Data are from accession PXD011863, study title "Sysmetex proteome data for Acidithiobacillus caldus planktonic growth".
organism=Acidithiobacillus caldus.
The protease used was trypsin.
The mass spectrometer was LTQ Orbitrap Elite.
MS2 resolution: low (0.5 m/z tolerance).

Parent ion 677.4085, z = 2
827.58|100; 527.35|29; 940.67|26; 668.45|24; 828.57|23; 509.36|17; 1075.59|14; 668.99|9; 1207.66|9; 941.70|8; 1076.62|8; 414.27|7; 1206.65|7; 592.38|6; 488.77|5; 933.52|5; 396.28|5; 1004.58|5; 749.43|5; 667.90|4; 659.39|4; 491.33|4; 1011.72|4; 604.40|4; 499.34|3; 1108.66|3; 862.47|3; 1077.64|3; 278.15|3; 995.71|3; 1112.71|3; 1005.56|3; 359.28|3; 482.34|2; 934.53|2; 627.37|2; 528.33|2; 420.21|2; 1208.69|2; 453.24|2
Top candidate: AVATALPSNAVIVK
ID confidence: secure, 99%
Modifications: none | Chemical formula: C61H108N16O18 | Theoretical neutral mass: 1352.8028 Da | Precursor error: -0.2 ppm | Share of listed intensity explained: 74% | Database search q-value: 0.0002 | Source protein: Pilus assembly protein PilM (BAE27_14540, A0A1E7YUP9) | Protein positions: 74-87 | Neutral mass: 1352.802 Da | Stretches of unproven order: A1-V2, P7-V11
Fragment matches: 359.28 (y3) | 827.58 (y8) | 940.67 (y9) | 1011.72 (y10) | 1112.71 (y11) | 592.38 (y12^2) | 414.27 (b5) | 527.35 (b6) | 995.71 (b11) | 1108.66 (b12) | 1207.66 (b13) | 396.28 (b5-H2O) | 509.36 (b6-H2O) | 499.34 (a6) | 668.45 (prec-H2O^2) | 528.33 (b6 isotope) | 828.57 (y8 isotope) | 941.70 (y9 isotope) | 1208.69 (b13 isotope)